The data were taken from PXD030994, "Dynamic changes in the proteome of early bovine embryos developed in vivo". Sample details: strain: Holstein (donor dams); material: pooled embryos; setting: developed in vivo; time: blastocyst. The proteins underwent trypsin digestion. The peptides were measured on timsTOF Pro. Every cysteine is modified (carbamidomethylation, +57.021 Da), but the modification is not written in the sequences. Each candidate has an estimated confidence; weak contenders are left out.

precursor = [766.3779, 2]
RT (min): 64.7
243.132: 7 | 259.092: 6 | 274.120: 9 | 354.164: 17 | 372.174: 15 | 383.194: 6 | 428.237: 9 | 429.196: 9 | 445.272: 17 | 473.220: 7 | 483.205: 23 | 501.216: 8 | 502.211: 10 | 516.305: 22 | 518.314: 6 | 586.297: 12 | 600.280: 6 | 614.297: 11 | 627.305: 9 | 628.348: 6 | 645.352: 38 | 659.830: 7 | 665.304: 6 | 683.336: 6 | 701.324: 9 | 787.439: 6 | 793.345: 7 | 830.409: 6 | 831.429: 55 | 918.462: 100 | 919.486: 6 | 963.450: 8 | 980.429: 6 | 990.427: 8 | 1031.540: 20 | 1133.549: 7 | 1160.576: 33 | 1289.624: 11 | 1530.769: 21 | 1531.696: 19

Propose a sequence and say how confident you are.
ELEELSWEAQGIK
Chance of being right: 99%

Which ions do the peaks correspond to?
b2 = 243.132, int. EE = 259.092, b3-18 = 354.164, b3 = 372.174, y4 = 445.272, a4 = 473.220, b4-18 = 483.205, b4 = 501.216, y5 = 516.305, b5 = 614.297, y6 = 645.352, b6 = 701.324, y7 = 831.429, y8 = 918.462, y9 = 1031.540, y10 = 1160.576, y11 = 1289.624

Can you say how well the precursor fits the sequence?
Expected m/z 766.3856; deviation -10.0 ppm.